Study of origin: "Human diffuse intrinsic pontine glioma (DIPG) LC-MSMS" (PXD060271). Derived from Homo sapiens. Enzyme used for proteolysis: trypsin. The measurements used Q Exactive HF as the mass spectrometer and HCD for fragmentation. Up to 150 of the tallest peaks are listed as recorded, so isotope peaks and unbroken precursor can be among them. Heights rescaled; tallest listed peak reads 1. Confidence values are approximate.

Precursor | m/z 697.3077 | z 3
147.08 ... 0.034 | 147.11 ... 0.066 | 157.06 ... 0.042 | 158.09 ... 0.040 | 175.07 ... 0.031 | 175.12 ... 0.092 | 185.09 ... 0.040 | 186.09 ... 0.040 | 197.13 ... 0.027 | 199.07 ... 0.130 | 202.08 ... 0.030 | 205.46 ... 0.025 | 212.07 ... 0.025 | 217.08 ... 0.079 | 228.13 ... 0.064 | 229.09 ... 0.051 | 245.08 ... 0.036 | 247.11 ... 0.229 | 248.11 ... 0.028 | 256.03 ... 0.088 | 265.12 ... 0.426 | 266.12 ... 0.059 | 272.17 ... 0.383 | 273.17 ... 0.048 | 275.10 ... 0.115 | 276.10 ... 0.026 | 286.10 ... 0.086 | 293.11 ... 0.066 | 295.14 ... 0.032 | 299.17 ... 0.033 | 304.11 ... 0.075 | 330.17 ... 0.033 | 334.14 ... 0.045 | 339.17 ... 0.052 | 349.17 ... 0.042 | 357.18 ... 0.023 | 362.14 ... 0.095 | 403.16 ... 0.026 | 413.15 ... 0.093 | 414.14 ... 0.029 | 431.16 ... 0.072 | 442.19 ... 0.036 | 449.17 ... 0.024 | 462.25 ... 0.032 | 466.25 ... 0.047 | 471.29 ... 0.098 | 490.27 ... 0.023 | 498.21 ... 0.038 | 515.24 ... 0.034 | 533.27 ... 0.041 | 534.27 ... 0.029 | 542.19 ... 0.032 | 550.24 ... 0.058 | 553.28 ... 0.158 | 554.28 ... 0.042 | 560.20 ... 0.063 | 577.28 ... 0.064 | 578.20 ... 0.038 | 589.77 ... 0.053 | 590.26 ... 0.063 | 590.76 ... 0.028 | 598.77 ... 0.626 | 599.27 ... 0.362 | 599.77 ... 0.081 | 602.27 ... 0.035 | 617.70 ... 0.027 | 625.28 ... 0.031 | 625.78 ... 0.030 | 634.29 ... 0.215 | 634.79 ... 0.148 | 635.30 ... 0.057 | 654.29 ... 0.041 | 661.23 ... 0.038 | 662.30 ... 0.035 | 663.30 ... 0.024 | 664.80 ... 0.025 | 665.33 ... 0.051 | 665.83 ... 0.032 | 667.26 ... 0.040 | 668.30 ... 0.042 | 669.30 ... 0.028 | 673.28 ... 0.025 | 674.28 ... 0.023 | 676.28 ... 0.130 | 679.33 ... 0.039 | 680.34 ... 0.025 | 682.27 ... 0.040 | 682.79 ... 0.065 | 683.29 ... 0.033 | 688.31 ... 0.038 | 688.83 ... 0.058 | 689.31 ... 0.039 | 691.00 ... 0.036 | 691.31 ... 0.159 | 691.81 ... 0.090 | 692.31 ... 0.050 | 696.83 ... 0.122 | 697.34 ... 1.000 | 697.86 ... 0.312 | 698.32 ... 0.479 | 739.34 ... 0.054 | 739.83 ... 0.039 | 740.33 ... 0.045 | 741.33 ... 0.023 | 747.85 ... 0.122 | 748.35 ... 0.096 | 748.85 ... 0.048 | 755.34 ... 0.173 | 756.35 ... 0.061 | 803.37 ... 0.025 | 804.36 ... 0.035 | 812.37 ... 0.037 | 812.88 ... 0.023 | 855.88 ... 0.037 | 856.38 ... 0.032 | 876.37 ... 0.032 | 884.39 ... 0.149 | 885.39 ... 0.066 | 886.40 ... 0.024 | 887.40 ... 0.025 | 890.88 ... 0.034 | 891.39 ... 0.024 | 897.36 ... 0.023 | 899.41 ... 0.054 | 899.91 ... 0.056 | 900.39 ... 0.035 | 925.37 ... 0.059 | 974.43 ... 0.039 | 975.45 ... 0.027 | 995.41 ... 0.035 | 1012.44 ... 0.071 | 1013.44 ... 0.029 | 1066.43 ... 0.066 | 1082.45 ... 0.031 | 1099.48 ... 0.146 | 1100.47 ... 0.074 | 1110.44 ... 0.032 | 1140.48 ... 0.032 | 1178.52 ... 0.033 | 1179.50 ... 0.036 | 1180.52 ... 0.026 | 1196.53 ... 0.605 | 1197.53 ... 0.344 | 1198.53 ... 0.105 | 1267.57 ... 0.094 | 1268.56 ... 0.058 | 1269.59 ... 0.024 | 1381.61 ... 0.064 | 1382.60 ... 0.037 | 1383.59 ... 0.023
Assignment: EYSSELNAPSQESDSH[Carbamidomethyl]PR
Confidence in the match: 0.90
Monoisotopic mass: 2088.8985 Da | Backbone bonds with an ion: 15 of 17 | Source protein: RNA-binding protein 25 (RBM25, P49756) | Protein positions: 217-234 | Species: Homo sapiens | Neutral mass: 2088.901 Da
Marked peaks: 147.08 is int. SS-CO | 157.06 is int. SS-H2O | 158.09 is y1-NH3 | 175.07 is int. SS | 175.12 is y1 | 185.09 is int. PS | 186.09 is int. NA | 199.07 is int. SE-H2O | 217.08 is int. SE | 228.13 is int. LN | 265.12 is a2 | 266.12 is a2 13C | 272.17 is y2 | 273.17 is y2 13C | 275.10 is b2-H2O | 276.10 is b2-H2O 13C | 286.10 is int. SSE-H2O | 293.11 is b2 | 299.17 is int. LNA | 304.11 is int. SSE | 330.17 is int. SEL | 339.17 is int. ELN-H2O | 357.18 is int. ELN | 362.14 is b3-H2O | 442.19 is int. PSQE | 449.17 is b4-H2O | 466.25 is y3 | 498.21 is y8-NH3^2+ | 550.24 is y9^2+ | 553.28 is y4 | 589.77 is y10-H2O^2+ | 590.26 is y10-H2O^2+ 13C | 590.76 is y10-H2O^2+ 13C2 | 598.77 is y10^2+ | 599.27 is y10^2+ 13C | 599.77 is y10^2+ 13C2 | 625.28 is y11-H2O^2+ | 625.78 is y11-H2O^2+ 13C | 634.29 is y11^2+ | 634.79 is y11^2+ 13C | 635.30 is y11^2+ 13C2 | 654.29 is y17^3+ | 682.79 is y12-NH3^2+ | 683.29 is y12-NH3^2+ 13C | 691.31 is y12^2+ | 691.81 is y12^2+ 13C | 692.31 is y12^2+ 13C2 | 739.34 is y13-NH3^2+ | 739.83 is y13-NH3^2+ 13C | 740.33 is y13-NH3^2+ 13C2 | 747.85 is y13^2+ | 748.35 is y13^2+ 13C | 748.85 is y13^2+ 13C2 | 755.34 is y6 | 756.35 is y6 13C | 803.37 is y14-H2O^2+ | 812.37 is y14^2+ | 876.37 is b8-H2O | 884.39 is y7 | 885.39 is y7 13C | 886.40 is y7 13C2 | 887.40 is y7 13C3 | 899.41 is y16^2+ | 899.91 is y16^2+ 13C | 995.41 is y8-NH3 | 1012.44 is y8 | 1082.45 is y9-NH3 | 1099.48 is y9 | 1178.52 is y10-H2O | 1179.50 is y10-NH3 | 1196.53 is y10 | 1197.53 is y10 13C | 1198.53 is y10 13C2 | 1267.57 is y11 | 1268.56 is y11 13C | 1381.61 is y12